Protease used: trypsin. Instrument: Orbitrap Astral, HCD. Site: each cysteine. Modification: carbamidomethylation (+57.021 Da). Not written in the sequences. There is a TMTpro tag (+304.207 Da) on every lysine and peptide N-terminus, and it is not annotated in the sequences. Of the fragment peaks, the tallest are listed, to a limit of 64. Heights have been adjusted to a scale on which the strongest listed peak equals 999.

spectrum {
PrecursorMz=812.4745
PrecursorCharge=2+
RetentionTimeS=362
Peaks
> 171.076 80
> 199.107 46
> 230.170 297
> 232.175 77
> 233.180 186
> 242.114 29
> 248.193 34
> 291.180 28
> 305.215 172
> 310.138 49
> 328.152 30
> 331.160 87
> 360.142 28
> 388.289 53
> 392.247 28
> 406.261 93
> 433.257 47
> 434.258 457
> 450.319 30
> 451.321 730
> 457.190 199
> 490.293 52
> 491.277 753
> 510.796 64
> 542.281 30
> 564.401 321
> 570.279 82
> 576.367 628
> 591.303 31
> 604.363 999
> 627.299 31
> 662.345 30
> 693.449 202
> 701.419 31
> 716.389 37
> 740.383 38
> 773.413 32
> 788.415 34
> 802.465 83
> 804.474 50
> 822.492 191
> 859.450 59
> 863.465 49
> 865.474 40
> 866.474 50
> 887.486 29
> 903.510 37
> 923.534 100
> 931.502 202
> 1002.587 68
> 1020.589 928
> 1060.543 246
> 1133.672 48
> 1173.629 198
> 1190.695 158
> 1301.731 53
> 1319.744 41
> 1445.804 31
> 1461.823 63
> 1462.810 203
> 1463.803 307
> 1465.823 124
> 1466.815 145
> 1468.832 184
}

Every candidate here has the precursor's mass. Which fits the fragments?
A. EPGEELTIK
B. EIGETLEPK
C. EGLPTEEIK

Result: C, EGLPTEEIK. Totals of matched b and y ions: 6 for A, 7 for B and 17 for C.

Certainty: almost certain, 99%
Assigned peaks: {"199.11": "int PT", "305.22": "cleaved tag", "310.14": "int PTE-H2O", "328.15": "int PTE", "360.14": "int TEE", "406.26": "a1", "434.26": "b1", "451.32": "y1", "457.19": "int PTEE", "491.28": "b2", "510.80": "y6 2+", "564.40": "y2", "570.28": "int PTEEI", "576.37": "a3", "604.36": "b3", "693.45": "y3", "701.42": "b4", "802.47": "b5", "804.47": "y4-H2O", "822.49": "y4", "903.51": "a6", "923.53": "y5", "931.50": "b6", "1002.59": "y6-H2O", "1020.59": "y6", "1060.54": "b7", "1133.67": "y7", "1173.63": "b8", "1190.70": "y8"}